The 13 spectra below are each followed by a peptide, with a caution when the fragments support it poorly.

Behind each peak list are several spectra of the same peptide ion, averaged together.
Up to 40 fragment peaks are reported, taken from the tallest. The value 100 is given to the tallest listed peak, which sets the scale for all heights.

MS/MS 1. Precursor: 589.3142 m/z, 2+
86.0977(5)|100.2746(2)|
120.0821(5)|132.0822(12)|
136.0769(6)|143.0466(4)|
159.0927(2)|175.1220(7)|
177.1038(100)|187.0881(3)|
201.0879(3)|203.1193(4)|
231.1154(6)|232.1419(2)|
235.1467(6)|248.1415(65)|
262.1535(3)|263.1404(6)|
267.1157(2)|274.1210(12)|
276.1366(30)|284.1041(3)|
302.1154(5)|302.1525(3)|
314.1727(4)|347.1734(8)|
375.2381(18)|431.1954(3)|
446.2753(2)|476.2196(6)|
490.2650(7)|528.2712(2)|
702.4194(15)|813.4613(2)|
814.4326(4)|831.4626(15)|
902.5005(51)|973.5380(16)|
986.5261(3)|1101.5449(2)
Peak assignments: 177.10 a1, 248.14 a2, 902.50 y8, 276.14 b2, 375.24 y3, 973.54 y9, 702.42 y6, 831.46 y7, 347.17 b3, 490.27 y4, 175.12 y1, 476.22 b4, 86.10 immonium L/I, 120.08 immonium F, 814.43 y7-NH3, 314.17 internal-AEI, 201.09 internal-AE, 262.15 y2
Likeliest peptide: [Carbamidomethyl]-FAAEIVDISR (99%)
Modifications: carbamidomethylation on the N-terminus
Backbone bonds with an ion: 8 of 9

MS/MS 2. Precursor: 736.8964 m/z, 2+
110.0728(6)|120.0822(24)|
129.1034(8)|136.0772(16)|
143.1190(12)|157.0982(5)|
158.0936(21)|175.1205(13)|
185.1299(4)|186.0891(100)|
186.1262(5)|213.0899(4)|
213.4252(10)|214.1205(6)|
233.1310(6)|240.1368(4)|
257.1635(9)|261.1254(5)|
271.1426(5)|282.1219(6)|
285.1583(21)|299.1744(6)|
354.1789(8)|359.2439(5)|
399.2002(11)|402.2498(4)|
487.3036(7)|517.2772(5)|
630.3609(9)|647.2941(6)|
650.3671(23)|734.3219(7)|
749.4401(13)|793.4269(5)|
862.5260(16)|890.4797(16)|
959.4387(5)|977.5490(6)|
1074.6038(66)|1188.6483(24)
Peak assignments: 186.09 b2, 1074.60 y9, 1188.65 y10, 650.37 y5, 158.09 a2, 285.16 b3, 862.53 y7, 136.08 immonium Y, 175.12 y1, 749.44 y6, 399.20 b4, 257.16 a3, 129.10 internal-GV-CO, 487.30 y4, 977.55 y8, 214.12 internal-VN, 271.14 internal-GVN, 359.24 y3, 186.13 internal-VN-CO, 157.10 internal-GV, 185.13 internal-AI, 213.09 internal-PD
Likeliest peptide: [Carbamidomethyl]-AGVNPDLVYQAIR (99%)
Modifications: carbamidomethylation on the N-terminus
Backbone bonds with an ion: 10 of 12

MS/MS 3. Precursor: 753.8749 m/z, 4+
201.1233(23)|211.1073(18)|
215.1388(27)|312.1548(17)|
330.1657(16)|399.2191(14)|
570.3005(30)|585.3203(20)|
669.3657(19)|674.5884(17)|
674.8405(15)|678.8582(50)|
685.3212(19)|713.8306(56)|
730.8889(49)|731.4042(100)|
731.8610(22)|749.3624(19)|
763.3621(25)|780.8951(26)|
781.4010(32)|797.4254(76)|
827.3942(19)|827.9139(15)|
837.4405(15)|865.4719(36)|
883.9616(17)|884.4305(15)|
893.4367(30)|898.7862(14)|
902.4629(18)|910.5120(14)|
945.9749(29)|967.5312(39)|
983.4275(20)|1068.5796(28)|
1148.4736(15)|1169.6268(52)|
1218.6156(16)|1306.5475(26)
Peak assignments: 797.43 y8, 1169.63 y12, 967.53 y10, 570.30 y5, 1068.58 y11, 201.12 y2-NH3, 585.32 y12²⁺, 669.37 y6, 211.11 b2-NH3, 399.22 y8²⁺, 910.51 y9
Likeliest peptide: INPEANHEHVC[Carbamidomethyl]LLGCGVTTGIGAVHNTAK (90%)
Modifications: carbamidomethylation on C11
Backbone bonds with an ion: 7 of 28

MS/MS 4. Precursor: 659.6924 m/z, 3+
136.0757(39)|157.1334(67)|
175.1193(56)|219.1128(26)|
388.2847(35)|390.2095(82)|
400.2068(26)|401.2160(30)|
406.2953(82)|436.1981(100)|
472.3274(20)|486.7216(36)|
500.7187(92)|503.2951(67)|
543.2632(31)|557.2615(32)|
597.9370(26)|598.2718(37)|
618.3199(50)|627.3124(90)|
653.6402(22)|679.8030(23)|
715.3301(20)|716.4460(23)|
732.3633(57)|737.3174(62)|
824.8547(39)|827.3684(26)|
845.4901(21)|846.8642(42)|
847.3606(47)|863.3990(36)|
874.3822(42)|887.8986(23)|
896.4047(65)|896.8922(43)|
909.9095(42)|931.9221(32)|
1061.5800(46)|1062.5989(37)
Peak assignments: 175.12 y1, 618.32 b7, 219.11 b2, 400.21 b5-H2O, 472.33 y4
Likeliest peptide: AFAAGVTPAQCFEVLALIR (60%) / something unlisted (40%)

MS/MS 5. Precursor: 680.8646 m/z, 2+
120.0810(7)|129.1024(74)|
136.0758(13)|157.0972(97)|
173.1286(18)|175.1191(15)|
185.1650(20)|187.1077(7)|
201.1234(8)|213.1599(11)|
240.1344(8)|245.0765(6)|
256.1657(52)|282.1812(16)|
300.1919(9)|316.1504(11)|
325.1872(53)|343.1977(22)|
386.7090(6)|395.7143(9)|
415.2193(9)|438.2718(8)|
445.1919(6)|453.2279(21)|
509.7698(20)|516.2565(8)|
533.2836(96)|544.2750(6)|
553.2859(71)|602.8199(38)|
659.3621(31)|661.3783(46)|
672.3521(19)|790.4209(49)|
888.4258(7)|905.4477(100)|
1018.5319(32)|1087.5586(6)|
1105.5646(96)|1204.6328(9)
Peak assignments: 905.45 y7, 157.10 b1, 533.28 y4, 1105.56 y9, 129.10 a1, 553.29 y9²⁺, 325.19 b3-H2O, 256.17 b2, 790.42 y6, 661.38 y5, 602.82 y10²⁺, 1018.53 y8, 343.20 b3, 453.23 y7²⁺, 509.77 y8²⁺, 672.35 prec-NH3²⁺, 173.13 internal-SI-CO, 282.18 internal-VSI-H2O, 175.12 y1, 316.15 internal-SID, 1204.63 y10, 300.19 internal-VSI, 415.22 internal-VSID, 395.71 y6²⁺, 438.27 b4-H2O, 201.12 internal-SI, 516.26 y4-NH3, 187.11 internal-VS, 888.43 y7-NH3, 120.08 immonium F, 1087.56 y9-H2O, 544.28 y9-H2O²⁺, 445.19 internal-SIDE, 386.71 y6-H2O²⁺, 245.08 internal-DE
Likeliest peptide: [Carbamyl]-LVSIDEKPNFR (99%)
Modifications: carbamylation on the N-terminus
Backbone bonds with an ion: 8 of 10

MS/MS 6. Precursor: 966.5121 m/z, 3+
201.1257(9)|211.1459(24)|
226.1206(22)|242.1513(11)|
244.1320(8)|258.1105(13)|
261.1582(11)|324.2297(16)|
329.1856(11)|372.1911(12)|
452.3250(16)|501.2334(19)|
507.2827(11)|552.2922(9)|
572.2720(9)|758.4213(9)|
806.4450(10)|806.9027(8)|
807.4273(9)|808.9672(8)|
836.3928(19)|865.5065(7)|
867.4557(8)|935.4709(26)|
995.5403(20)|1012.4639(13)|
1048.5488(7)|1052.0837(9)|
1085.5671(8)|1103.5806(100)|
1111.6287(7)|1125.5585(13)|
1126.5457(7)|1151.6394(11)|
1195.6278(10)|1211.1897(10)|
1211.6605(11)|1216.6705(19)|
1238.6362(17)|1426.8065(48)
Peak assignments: 1103.58 y10, 1426.81 y13, 935.47 y8, 1216.67 y11, 452.33 internal-IIKP, 324.23 internal-PIL, 507.28 y5, 806.45 y7, 552.29 y10²⁺
Likeliest peptide: [Succinyl]-SLQEAVMEEIIKPILPAEWLTSATK (90%)
Modifications: succinylation on the N-terminus
Backbone bonds with an ion: 6 of 24

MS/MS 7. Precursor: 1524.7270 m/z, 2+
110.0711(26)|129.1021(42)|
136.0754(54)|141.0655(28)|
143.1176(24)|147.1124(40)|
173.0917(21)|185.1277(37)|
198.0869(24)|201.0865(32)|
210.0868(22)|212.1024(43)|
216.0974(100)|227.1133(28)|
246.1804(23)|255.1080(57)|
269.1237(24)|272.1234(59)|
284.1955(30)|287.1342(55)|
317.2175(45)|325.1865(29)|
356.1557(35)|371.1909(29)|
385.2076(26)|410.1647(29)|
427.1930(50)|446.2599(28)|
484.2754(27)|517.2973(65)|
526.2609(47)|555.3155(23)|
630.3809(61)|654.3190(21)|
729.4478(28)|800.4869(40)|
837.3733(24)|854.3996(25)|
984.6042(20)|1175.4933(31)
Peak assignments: 517.30 y5, 630.38 y6, 272.12 internal-VGD, 287.13 internal-NTA, 136.08 immonium Y, 317.22 y3, 129.10 y1-H2O, 800.49 y8, 147.11 y1, 284.20 internal-LAV, 371.19 internal-AEAV, 325.19 internal-PNL, 446.26 y4, 729.45 y7, 385.21 internal-AEAL, 269.12 internal-NTA-H2O, 246.18 y2, 984.60 y10
Likeliest peptide: [Succinyl]-M[Oxidation]NTAVGDEGGYAPNLGSNAEALAVIAEAVK (90%)
Modifications: succinylation on the N-terminus and oxidation on M1
Backbone bonds with an ion: 9 of 29

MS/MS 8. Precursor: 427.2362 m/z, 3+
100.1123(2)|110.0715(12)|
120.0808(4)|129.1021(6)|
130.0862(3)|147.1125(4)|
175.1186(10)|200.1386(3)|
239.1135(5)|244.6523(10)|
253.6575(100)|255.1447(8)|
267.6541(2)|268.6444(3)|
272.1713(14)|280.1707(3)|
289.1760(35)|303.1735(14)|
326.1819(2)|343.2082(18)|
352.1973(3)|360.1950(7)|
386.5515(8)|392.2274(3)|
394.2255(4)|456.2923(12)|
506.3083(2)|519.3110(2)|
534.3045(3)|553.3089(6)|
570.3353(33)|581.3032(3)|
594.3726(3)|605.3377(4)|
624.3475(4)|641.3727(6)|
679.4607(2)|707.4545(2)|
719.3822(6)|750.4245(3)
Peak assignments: 570.34 y5, 343.21 y3, 272.17 y2, 456.29 y4, 110.07 immonium H, 175.12 y1, 255.14 y2-NH3, 641.37 y6, 239.11 b2, 624.35 y6-NH3, 352.20 b3, 326.18 y3-NH3
Likeliest peptide: HTIM[Carbamidomethyl]VANLAPR (98%)
Modifications: carbamidomethylation on M4
Backbone bonds with an ion: 8 of 10

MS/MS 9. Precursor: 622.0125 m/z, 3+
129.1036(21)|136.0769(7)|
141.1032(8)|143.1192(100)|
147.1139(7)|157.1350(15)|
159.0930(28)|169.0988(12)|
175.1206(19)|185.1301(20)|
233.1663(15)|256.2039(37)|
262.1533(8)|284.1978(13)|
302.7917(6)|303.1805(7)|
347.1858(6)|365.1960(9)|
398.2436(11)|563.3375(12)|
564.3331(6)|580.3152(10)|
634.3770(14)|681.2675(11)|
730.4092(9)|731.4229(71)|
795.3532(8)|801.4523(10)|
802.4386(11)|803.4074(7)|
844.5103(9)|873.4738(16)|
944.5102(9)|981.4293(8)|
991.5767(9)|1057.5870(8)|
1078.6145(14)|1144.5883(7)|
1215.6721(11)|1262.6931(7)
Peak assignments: 731.42 y7, 175.12 y1, 873.47 b7, 634.38 y6, 1078.61 y10, 563.34 y5, 1215.67 y11, 844.51 y8, 991.58 y9, 365.20 internal-NIH, 303.18 y3, 564.33 y5 iso1
Likeliest peptide: [Carboxymethyl]-IINIHHSFLPAFIGAR (99%)
Modifications: carboxymethylation on the N-terminus
Backbone bonds with an ion: 9 of 15

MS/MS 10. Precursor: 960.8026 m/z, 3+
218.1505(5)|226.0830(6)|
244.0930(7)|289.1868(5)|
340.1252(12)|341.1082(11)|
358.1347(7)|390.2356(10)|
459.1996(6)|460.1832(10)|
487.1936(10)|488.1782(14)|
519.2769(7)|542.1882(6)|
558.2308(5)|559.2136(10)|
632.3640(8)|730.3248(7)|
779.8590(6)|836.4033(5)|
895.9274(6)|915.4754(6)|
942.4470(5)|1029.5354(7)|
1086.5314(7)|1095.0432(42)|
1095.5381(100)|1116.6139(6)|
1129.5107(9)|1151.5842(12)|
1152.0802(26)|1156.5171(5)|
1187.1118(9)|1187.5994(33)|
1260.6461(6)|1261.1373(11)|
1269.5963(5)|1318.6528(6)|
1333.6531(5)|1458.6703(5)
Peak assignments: 488.18 b4-NH3, 340.13 b3-H2O, 341.11 b3-NH3, 559.21 b5-NH3, 390.24 y4, 487.19 b4-H2O, 632.36 y6, 358.13 b3, 519.28 y5, 244.09 b2, 226.08 b2-H2O, 218.15 y2, 289.19 y3, 558.23 b5-H2O
Likeliest peptide: ENNFALPAVNC[Carbamidomethyl]VGTDSIN[Hex]AVLETAAK (90%)
Modifications: carbamidomethylation on C11 and a hexose on N18
Backbone bonds with an ion: 7 of 25

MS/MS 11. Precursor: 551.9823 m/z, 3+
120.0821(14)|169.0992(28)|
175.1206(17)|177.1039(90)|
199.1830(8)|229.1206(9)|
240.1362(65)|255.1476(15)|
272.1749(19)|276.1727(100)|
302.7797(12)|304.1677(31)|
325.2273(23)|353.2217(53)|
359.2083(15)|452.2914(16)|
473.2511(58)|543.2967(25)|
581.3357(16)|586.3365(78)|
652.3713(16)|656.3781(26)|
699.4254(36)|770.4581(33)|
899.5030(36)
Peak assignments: 276.17 a2, 177.10 a1, 586.34 y5, 240.14 internal-PAA, 473.25 y4, 353.22 internal-PAAL, 699.43 y6, 899.50 y8, 770.46 y7, 304.17 b2, 169.10 internal-PA, 656.38 b6, 543.30 b5, 272.17 y2, 175.12 y1, 581.34 internal-PAALVE, 452.29 internal-PAALV, 255.15 y2-NH3, 359.21 y3, 120.08 immonium F, 229.12 internal-VE
Likeliest peptide: [Carbamidomethyl]-FVPAALVEAILNSPR (99%)
Modifications: carbamidomethylation on the N-terminus
Backbone bonds with an ion: 11 of 14

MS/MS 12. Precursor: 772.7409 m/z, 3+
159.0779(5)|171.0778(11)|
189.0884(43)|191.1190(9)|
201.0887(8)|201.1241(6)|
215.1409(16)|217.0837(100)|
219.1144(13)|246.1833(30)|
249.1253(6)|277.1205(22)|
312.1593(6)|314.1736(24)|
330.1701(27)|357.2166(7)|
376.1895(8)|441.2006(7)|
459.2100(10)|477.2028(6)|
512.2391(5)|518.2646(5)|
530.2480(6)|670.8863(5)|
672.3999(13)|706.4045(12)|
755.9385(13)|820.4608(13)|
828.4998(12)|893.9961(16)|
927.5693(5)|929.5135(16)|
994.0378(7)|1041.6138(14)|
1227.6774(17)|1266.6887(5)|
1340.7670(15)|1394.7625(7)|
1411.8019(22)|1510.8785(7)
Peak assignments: 217.08 b2, 189.09 a2, 246.18 y2, 330.17 b3, 314.17 internal-LEA, 1411.80 y12, 277.12 internal-FE, 1227.68 y10, 894.00 y15²⁺, 929.51 y16²⁺, 1340.77 y11, 1041.61 y9, 820.46 y14²⁺, 755.94 y13²⁺, 672.40 y6, 219.11 internal-AF, 706.40 y12²⁺, 828.50 y7, 459.21 b4, 191.12 internal-AF-CO, 376.19 internal-FEV, 201.09 internal-EA, 357.22 y3-H2O, 994.04 y17²⁺, 441.20 b4-H2O, 1510.88 y13, 530.25 b5, 249.13 internal-FE-CO, 477.20 internal-EAFE, 312.16 b3-H2O, 201.12 internal-TV, 927.57 y8, 512.24 b5-H2O, 670.89 y11²⁺
Likeliest peptide: SELEAFEVALE[Carbamidomethyl]NVRPTVEVK (99%)
Modifications: carbamidomethylation on E11
Backbone bonds with an ion: 14 of 19

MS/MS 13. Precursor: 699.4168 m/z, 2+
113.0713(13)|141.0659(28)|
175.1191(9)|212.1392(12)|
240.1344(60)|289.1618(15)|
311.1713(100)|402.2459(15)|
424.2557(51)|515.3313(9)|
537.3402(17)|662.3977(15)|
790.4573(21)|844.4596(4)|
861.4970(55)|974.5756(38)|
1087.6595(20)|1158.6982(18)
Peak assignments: 311.17 b3, 240.13 b2, 861.50 y7, 424.26 b4, 974.58 y8, 141.07 b1, 790.46 y6, 1087.66 y9, 1158.70 y10, 537.34 b5, 662.40 y5, 402.25 y3, 289.16 y2, 113.07 a1, 212.14 a2, 175.12 y1, 515.33 y4
Likeliest peptide: [Carbamyl]-PVALLAQFLLNR (99%)
Modifications: carbamylation on the N-terminus
Backbone bonds with an ion: 11 of 11

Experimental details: Species: Escherichia coli. Fragmentation was done with HCD.